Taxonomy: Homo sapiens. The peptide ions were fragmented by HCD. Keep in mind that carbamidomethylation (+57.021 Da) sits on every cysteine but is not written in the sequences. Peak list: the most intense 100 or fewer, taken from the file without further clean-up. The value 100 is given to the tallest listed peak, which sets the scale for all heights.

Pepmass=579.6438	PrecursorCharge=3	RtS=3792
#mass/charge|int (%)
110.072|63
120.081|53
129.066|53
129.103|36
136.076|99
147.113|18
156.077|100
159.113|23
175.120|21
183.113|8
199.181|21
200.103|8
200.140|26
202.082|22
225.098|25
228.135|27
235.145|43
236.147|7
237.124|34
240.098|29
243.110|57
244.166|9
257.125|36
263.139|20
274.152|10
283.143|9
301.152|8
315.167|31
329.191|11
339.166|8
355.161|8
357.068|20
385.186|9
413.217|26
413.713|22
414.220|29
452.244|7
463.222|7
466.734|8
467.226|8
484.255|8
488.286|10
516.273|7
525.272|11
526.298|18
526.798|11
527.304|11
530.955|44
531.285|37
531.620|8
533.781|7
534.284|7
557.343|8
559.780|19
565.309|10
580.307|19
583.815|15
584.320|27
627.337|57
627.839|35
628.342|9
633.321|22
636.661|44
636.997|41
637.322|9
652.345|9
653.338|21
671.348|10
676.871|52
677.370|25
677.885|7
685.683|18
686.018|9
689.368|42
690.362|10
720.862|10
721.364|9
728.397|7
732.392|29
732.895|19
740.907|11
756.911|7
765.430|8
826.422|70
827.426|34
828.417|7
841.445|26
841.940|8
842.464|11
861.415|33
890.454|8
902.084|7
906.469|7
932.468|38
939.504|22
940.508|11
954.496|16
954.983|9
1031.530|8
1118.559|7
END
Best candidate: GAQQVSNLIHYLGLSH
Probability correct: 99%
PTMs: none
Formula: C77H121N23O23
Theoretical neutral mass: 1735.9006 Da
Error: +5.2 ppm
Matched intensity: 53%
Matched peaks:
- 156.077: y1
- 136.076: immonium Y
- 826.422: y7
- 110.072: immonium H
- 243.110: y2
- 627.337: y11(2+)
- 129.066: b2
- 676.871: y12(2+)
- 689.368: y6
- 257.125: b3
- 627.839: y11(2+) iso1
- 827.426: y7 iso1
- 315.167: QVS internal
- 240.098: b3-17
- 732.392: y13-17(2+)
- 228.135: QV internal
- 413.217: y4
- 200.140: QV-28 internal
- 225.098: y2-18
- 677.370: y12(2+) iso1
- 413.713: y7(2+)
- 202.082: SN internal
- 939.504: y8
- 732.895: y13-17(2+) iso1
- 526.298: y5
- 583.815: y10(2+)
- 740.907: y13(2+)
- 940.508: y8 iso1
- 527.304: y5 iso1
- 671.348: y6-18
- 628.342: y11(2+) iso2
- 283.143: VSN-18 internal
- 385.186: b4
- 1031.530: b10-17
- 301.152: VSN internal
- 467.226: b5-17
- 200.103: AQ internal
- 484.255: b5
- 516.273: b10-17(2+)